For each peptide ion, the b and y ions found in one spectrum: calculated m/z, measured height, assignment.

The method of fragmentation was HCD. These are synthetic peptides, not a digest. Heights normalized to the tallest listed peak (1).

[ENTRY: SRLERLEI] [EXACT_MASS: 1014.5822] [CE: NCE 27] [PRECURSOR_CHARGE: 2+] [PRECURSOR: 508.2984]
{132.1019, 0.293} y1
{244.1404, 0.218} b2
{261.1445, 0.060} y2
{321.6877, 0.306} b5²⁺
{357.2245, 0.038} b3
{374.2286, 0.030} y3
{378.2298, 0.129} b6²⁺
{442.7511, 1.000} b7²⁺
{464.7823, 0.084} y7²⁺
{486.2671, 0.267} b4
{530.3297, 0.257} y4
{659.3723, 0.223} y5
{772.4564, 0.684} y6
//

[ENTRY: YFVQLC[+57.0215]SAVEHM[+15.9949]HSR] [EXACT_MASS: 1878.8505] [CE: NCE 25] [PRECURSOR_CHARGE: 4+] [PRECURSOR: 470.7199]
{175.1190, 0.095} y1
{262.1510, 0.046} y2
{311.1390, 0.281} b2
{342.1557, 0.052} y5²⁺
{406.6770, 0.077} y6²⁺
{410.2074, 0.090} b3
{410.5099, 0.062} y10³⁺
{456.2112, 0.267} y7²⁺
{491.7298, 0.177} y8²⁺
{535.2458, 1.000} y9²⁺
{538.2660, 0.245} b4
{615.2612, 0.383} y10²⁺
{651.3501, 0.067} b5
{671.8032, 0.167} y11²⁺
{683.3042, 0.070} y5
{735.8325, 0.050} y12²⁺
{812.3468, 0.059} y6
//

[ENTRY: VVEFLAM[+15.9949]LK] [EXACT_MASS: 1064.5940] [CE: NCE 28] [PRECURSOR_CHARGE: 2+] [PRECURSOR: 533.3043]
{147.1128, 0.019} y1
{199.1441, 0.481} b2
{260.1969, 0.031} y2
{296.1804, 0.020} y5²⁺
{328.1867, 0.115} b3
{369.7146, 0.011} y6²⁺
{407.2323, 0.064} y3
{434.2359, 0.015} y7²⁺
{475.2551, 0.029} b4
{478.2694, 0.206} y4
{483.7701, 0.032} y8²⁺
{588.3392, 0.012} b5
{591.3535, 0.174} y5
{659.3763, 0.006} b6
{738.4219, 0.357} y6
{806.4117, 0.004} b7
{867.4645, 1.000} y7
{919.4957, 0.002} b8
{966.5328, 0.103} y8
//

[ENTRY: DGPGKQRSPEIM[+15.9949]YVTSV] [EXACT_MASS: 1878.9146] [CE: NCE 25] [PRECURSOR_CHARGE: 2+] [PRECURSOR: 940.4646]
{205.1183, 0.032} y2
{306.1660, 0.052} y3
{327.1299, 0.018} b4
{405.2344, 0.019} y4
{455.2249, 0.031} b5
{568.2977, 0.035} y5
{583.3016, 0.042} b11²⁺
{656.8193, 0.129} b12²⁺
{715.3331, 0.053} y6
{738.3510, 0.427} b13²⁺
{739.3846, 0.031} b7
{787.8852, 1.000} b14²⁺
{826.4166, 0.056} b8
{828.4172, 0.023} y7
{838.4091, 0.626} b15²⁺
{854.4404, 0.092} y15²⁺
{881.9250, 0.299} b16²⁺
{882.9511, 0.873} y16²⁺
{1052.5120, 0.065} b10
{1054.5126, 0.020} y9
{1165.5961, 0.090} b11
{1312.6315, 0.042} b12
{1425.7042, 0.020} y12
{1475.6947, 0.014} b13
//

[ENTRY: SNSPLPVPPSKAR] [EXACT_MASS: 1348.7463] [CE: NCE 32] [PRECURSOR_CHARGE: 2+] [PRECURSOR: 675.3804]
{175.1190, 0.024} y1
{202.0822, 0.118} b2
{246.1561, 0.006} y2
{289.1143, 0.105} b3
{328.1979, 0.241} y6²⁺
{386.1670, 0.059} b4
{426.2585, 0.176} y8²⁺
{482.8005, 0.024} y9²⁺
{499.2511, 0.067} b5
{531.3269, 0.103} y10²⁺
{558.3358, 0.036} y5
{574.8430, 0.095} y11²⁺
{596.3038, 0.007} b6
{631.8644, 0.006} y12²⁺
{655.3886, 0.654} y6
{695.3723, 0.031} b7
{754.4570, 0.051} y7
{851.5098, 1.000} y8
{964.5938, 0.077} y9
{1061.6466, 0.174} y10
{1148.6786, 0.019} y11
//

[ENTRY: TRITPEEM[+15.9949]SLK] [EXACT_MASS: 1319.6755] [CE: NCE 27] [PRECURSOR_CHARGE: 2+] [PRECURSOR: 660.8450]
{147.1128, 1.000} y1
{258.1561, 0.281} b2
{260.1969, 0.480} y2
{347.2289, 0.382} y3
{371.2401, 0.114} b3
{414.2165, 0.115} b7²⁺
{425.2048, 0.022} y7²⁺
{472.2878, 0.848} b4
{487.7342, 0.368} b8²⁺
{494.2643, 0.342} y4
{531.2502, 0.363} b9²⁺
{587.7922, 0.069} b10²⁺
{610.3212, 0.047} y10²⁺
{623.3069, 0.330} y5
{698.3832, 0.576} b6
{752.3495, 0.026} y6
{827.4258, 0.601} b7
{849.4022, 0.431} y7
{950.4500, 0.115} y8
{974.4612, 0.199} b8
{1061.4932, 0.446} b9
{1063.5339, 0.221} y9
{1174.5773, 0.644} b10
//

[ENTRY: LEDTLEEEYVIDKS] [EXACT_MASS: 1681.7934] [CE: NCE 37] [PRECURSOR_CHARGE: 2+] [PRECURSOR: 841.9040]
{234.1448, 0.457} y2
{243.1339, 1.000} b2
{349.1718, 0.497} y3
{358.1609, 0.423} b3
{427.2187, 0.015} y7²⁺
{459.2086, 0.352} b4
{462.2558, 0.468} y4
{561.3243, 0.272} y5
{572.2926, 0.049} b5
{701.3352, 0.027} b6
{724.3876, 0.150} y6
{830.3778, 0.029} b7
{853.4302, 0.078} y7
{959.4204, 0.014} b8
{982.4728, 0.114} y8
{1111.5154, 0.155} y9
{1224.5994, 0.057} y10
{1325.6471, 0.027} y11
{1440.6741, 0.033} y12
//

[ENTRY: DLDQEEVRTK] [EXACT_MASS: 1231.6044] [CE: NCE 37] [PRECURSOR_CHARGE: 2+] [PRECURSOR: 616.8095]
{147.1128, 0.066} y1
{229.1183, 0.716} b2
{248.1605, 0.113} y2
{344.1452, 0.266} b3
{404.2616, 0.341} y3
{445.2405, 0.071} y7²⁺
{472.2038, 0.051} b4
{502.7540, 0.235} y8²⁺
{503.3300, 0.596} y4
{559.2960, 0.072} y9²⁺
{601.2464, 0.065} b5
{632.3726, 0.743} y5
{761.4152, 1.000} y6
{889.4738, 0.595} y7
{985.4585, 0.045} b8
{1004.5007, 1.000} y8
//

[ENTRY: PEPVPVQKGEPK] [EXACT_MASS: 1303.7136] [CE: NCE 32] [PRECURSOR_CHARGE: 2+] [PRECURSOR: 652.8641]
{147.1128, 0.021} y1
{227.1026, 0.458} b2
{244.1656, 0.174} y2
{324.1554, 0.117} b3
{373.2082, 0.005} y3
{423.2238, 0.128} b4
{430.2296, 0.031} y4
{441.7558, 0.590} y8²⁺
{491.2900, 0.035} y9²⁺
{539.8164, 0.360} y10²⁺
{558.3246, 0.035} y5
{604.3377, 0.030} y11²⁺
{686.3832, 0.050} y6
{747.4036, 0.006} b7
{785.4516, 0.026} y7
{882.5043, 1.000} y8
{981.5728, 0.035} y9
{1061.5626, 0.068} b10
{1078.6255, 0.503} y10
{1207.6681, 0.007} y11
//